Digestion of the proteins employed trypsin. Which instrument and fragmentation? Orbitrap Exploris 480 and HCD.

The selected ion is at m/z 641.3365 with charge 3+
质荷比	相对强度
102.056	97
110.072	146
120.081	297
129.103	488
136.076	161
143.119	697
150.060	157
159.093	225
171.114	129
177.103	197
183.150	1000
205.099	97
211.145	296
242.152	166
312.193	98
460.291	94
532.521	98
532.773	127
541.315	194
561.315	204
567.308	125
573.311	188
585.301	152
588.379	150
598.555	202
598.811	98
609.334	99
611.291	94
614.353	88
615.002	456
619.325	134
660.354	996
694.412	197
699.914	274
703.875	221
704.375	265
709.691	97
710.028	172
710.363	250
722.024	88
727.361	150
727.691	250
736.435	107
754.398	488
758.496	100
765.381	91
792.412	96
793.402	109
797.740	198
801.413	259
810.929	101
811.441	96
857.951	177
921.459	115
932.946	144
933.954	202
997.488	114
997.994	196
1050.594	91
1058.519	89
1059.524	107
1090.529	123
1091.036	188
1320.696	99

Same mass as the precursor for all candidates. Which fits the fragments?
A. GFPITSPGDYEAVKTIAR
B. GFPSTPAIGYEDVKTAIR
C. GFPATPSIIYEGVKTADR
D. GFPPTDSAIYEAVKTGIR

The answer is A, GFPITSPGDYEAVKTIAR. Matched ions (b and y): 9 for A, 4 for B, 2 for C and 2 for D.

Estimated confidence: highly likely, 90%
Labelled peaks: 102.056 (Imm-E), 120.081 (Imm-F), 136.076 (Imm-Y), 177.103 (a2), 205.099 (b2), 312.193 (int. PIT), 460.291 (y4), 573.311 (y16^3), 585.301 (b6-18), 588.379 (y5), 660.354 (y12^2), 703.875 (y13^2), 704.375 (y13^2+i), 754.398 (y14^2), 758.496 (y7), 810.929 (y15^2), 1050.594 (y9)